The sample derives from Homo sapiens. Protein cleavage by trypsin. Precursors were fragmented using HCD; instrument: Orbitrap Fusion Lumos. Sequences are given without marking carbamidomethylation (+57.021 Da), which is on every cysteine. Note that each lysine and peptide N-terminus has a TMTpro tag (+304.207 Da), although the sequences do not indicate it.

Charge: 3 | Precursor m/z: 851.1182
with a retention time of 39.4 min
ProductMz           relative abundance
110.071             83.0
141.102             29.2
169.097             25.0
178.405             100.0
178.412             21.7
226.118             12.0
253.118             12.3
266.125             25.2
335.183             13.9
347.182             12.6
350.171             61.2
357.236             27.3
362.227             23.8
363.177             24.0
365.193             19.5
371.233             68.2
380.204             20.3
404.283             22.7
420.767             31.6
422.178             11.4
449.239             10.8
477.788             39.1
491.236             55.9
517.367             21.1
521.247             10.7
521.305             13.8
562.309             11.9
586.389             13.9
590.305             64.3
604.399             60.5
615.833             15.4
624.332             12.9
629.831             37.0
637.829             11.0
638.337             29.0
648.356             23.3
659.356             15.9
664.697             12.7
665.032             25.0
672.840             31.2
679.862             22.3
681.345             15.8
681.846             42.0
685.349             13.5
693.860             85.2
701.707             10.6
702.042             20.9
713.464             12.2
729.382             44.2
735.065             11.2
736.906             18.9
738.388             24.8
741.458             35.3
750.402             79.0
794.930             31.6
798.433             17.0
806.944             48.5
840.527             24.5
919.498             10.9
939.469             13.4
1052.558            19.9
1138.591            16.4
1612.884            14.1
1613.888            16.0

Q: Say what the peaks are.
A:
y2 +AY: 253.118
y3 +P: 350.171
y4 +V: 449.239
y8: 939.469
y9 +L: 1052.558
b1 +V: 404.283
b2 +L: 517.367
b3 +S: 604.399
b4 +H: 741.458
b4++: 371.233
b5 +V: 840.527
b5++: 420.767
b6++ +N: 477.788
b7++ +S: 521.305
b9++ +GC: 629.831
b10++ +Q: 693.860
b11++ +L: 750.402
b12 +L: 1612.884
b12++: 806.944
b14++ +PQ: 919.498
b3-H2O: 586.389
b4-H2O++: 362.227
b10-NH3++: 685.349
b12-NH3++: 798.433
a4: 713.464
int PA-CO: 141.102
int PA: 169.097
int PQ: 226.118
int QH: 266.125
int PQH: 363.177
int HQV: 365.193
int PQHQ: 491.236
int PQHQV: 590.305
imm H: 110.071
b12 isotope: 1613.888

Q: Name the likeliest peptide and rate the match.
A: VLSHVNSGCQLLPQHQVPAY [high, 99%]